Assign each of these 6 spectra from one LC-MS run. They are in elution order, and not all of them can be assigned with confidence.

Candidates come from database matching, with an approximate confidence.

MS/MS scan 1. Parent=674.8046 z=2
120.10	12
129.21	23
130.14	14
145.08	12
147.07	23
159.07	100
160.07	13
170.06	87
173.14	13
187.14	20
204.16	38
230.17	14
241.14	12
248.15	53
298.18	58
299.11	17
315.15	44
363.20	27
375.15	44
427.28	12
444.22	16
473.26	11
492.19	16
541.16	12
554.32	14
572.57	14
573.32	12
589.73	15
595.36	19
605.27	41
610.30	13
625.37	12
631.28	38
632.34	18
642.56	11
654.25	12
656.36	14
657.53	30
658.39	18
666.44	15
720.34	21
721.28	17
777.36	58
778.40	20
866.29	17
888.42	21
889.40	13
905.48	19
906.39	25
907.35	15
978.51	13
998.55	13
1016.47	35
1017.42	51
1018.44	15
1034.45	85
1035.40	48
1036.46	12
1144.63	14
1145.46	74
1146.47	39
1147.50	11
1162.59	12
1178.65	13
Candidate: WQQ(deam)QGDLQ(deam)DTK (strong)
PTMs: deamidation on Q3 and deamidation on Q8 | Molecular formula: C57H85N15O23
Ions assigned:
  147.07 y1
  248.15 y2
  363.20 y3
  492.19 y4
  605.27 y5
  720.34 y6
  777.36 y7
  905.48 y8
  1034.45 y9
  1162.59 y10
  315.15 b2
  444.22 b3
  230.17 y2-H2O
  888.42 y8-NH3
  1017.42 y9-NH3
  1145.46 y10-NH3
  298.18 b2-NH3
  554.32 b4-H2O
  778.40 y7+i
  889.40 y8-NH3+i
  1018.44 y9-NH3+i
  1035.40 y9+i
  1146.47 y10-NH3+i

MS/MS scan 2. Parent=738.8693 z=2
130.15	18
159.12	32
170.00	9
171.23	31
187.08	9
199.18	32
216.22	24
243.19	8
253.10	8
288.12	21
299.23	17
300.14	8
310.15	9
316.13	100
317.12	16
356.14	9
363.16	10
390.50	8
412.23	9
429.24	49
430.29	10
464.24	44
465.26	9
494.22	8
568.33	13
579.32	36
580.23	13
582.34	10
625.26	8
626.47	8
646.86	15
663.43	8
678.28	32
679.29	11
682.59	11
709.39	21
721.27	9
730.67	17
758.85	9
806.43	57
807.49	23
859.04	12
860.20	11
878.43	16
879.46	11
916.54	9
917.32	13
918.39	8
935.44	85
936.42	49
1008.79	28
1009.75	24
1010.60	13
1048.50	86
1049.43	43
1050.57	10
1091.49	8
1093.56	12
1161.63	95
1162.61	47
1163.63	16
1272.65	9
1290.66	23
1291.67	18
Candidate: WELLQ(deam)QVDTSTR (weak); alternatively WELLQQ(deam)VDTSTR (very weak)
The site of the modification is ambiguous.
Ions assigned (best match):
  363.16 y3
  464.24 y4
  579.32 y5
  678.28 y6
  806.43 y7
  935.44 y8
  1048.50 y9
  1161.63 y10
  1290.66 y11
  316.13 b2
  429.24 b3
  1272.65 y11-H2O
  412.23 b3-NH3
  288.12 a2
  430.29 b3+i
  465.26 y4+i
  580.23 y5+i
  679.29 y6+i
  807.49 y7+i
  936.42 y8+i
  1049.43 y9+i
  1162.61 y10+i
  1291.67 y11+i

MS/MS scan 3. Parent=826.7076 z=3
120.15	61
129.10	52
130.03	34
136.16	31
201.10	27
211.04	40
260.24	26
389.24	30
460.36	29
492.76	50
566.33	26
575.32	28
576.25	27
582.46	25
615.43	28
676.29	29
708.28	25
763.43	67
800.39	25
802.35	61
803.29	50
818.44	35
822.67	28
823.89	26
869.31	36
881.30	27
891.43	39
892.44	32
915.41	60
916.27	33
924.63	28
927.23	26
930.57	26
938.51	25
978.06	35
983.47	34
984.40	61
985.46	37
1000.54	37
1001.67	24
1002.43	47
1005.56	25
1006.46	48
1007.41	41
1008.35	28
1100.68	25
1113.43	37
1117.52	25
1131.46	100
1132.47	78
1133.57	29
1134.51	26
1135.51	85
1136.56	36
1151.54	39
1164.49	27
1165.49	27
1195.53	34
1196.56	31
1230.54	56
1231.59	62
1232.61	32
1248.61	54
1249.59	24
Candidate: HSGFEDELSEVLENQ(deam)SSQ(deam)AELK (weak); alternatively HSGFEDELSEVLEN(deam)QSSQ(deam)AELK (weak)
The site of the modification is ambiguous.
Ions assigned (best match):
  260.24 y2
  389.24 y3
  460.36 y4
  676.29 y6
  763.43 y7
  892.44 y8
  1006.46 y9
  1135.51 y10
  1248.61 y11
  802.35 b7
  915.41 b8
  1002.43 b9
  1131.46 b10
  566.33 b10(2+)
  1230.54 b11
  129.10 y1-H2O
  1117.52 y10-H2O
  984.40 b9-H2O
  1113.43 b10-H2O
  120.15 immonium F
  916.27 b8+i
  985.46 b9-H2O+i
  1132.47 b10+i
  1136.56 y10+i
  1249.59 y11+i

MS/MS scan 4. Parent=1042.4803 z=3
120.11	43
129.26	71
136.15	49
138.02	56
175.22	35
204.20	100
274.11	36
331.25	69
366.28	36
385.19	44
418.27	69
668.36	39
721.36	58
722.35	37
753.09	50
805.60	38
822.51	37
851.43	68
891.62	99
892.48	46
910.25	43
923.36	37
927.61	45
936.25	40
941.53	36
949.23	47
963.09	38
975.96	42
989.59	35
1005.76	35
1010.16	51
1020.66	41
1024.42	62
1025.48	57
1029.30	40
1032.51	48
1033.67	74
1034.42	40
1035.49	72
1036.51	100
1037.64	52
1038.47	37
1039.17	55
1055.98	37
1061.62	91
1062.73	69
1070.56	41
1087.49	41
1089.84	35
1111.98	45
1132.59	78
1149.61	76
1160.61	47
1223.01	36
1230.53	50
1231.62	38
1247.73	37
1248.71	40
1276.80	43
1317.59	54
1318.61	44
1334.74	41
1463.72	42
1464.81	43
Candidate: YKPFSQ(deam)VPTGEVFYYSC(cam)EYNFVSPSK with an M+1 precursor (moderate)
Ions assigned:
  331.25 y3
  418.27 y4
  941.53 y8
  1070.56 y9
  1230.53 y10
  1317.59 y11
  822.51 y13(2+)
  1010.16 y16(2+)
  851.43 b7
  1334.74 b12
  120.11 immonium F
  136.15 immonium Y
  1231.62 y10+i
  1318.61 y11+i

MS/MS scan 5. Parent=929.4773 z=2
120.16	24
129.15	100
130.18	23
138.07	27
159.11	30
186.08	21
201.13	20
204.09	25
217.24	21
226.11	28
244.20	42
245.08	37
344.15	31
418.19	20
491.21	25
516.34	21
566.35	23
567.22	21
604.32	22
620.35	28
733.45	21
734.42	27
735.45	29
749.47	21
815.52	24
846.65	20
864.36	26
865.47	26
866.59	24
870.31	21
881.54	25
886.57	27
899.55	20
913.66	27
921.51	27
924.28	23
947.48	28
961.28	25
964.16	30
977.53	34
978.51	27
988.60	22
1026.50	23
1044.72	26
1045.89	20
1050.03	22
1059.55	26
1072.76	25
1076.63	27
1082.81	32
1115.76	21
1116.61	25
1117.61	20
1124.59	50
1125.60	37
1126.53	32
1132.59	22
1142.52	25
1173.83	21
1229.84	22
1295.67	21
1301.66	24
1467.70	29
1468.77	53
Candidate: FN(deam)KPFVFLMIEQ(deam)NTK (weak)
Ions assigned:
  491.21 y4
  620.35 y5
  733.45 y6
  864.36 y7
  977.53 y8
  1124.59 y9
  1467.70 y12
  734.42 b6
  881.54 b7
  129.15 y1-H2O
  1468.77 a12
  978.51 y8+i

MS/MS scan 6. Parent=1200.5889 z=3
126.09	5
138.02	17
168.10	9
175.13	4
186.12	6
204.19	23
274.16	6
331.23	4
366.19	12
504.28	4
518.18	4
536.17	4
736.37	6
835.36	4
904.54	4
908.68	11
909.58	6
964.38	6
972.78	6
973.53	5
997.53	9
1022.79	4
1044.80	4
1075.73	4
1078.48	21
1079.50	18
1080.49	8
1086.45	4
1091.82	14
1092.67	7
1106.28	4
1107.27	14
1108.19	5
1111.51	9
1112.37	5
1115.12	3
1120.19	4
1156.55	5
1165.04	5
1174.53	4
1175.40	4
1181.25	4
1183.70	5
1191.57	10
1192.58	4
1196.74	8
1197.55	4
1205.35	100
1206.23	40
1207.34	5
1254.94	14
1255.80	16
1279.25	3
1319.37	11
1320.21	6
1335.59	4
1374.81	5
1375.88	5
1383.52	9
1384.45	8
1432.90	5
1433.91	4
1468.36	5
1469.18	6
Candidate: ECVGFEAVQEVPVGLVQPASATLYDYYNPERR (very strong)
PTMs: none | Molecular formula: C161H243N41O51S
Ions assigned:
  175.13 y1
  331.23 y2
  997.53 y7
  908.68 y15(2+)
  972.78 y16(2+)
  1078.48 y18(2+)
  1107.27 y19(2+)
  1156.55 y20(2+)
  1205.35 y21(2+)
  1254.94 y22(2+)
  1319.37 y23(2+)
  1432.90 y25(2+)
  1468.36 y26(2+)
  536.17 b5
  736.37 b7
  835.36 b8
  1191.57 b11
  518.18 b5-H2O
  1174.53 b11-NH3
  1383.52 y24(2+) or b26(2+)
  1192.58 b11+i

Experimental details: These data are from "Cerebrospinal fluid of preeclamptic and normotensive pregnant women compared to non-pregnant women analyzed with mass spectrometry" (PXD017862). Species sampled: Homo sapiens. Sample details: material: cerebrospinal fluid. The digesting enzyme was trypsin. These are HCD spectra acquired on Orbitrap Fusion Lumos. Fragment tolerance: 0.5 m/z.